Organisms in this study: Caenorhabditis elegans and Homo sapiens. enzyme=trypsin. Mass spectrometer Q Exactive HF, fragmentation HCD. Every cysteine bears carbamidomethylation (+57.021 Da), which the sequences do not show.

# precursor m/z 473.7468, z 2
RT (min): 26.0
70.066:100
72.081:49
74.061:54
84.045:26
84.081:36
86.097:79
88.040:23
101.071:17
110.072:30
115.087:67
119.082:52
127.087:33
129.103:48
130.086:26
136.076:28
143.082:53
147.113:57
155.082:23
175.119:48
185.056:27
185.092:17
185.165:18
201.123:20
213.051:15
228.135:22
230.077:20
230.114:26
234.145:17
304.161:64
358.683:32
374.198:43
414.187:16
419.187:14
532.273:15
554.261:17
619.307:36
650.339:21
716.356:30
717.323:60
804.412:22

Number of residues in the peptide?
Residues: 10.

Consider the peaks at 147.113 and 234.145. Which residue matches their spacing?
They sit 87.032 apart, and that matches serine (S) (residue mass 87.032).

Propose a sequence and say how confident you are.
AAGPTSDLSK, 99%

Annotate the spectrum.
70.066 immonium P | 86.097 immonium L/I | 115.087 a2 | 147.113 y1 | 74.061 immonium T | 143.082 b2 | 129.103 y1-H2O | 374.198 y7 2+ | 84.081 immonium K-NH3 | 130.086 y1-NH3 | 88.040 immonium D | 804.412 y8 | 650.339 y6 | 234.145 y2

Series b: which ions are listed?
b2.

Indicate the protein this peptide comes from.
ANK_REP_REGION domain-containing protein (CELE_T07C4.3, A0A8S4SL88, Caenorhabditis elegans), residues 177 to 186.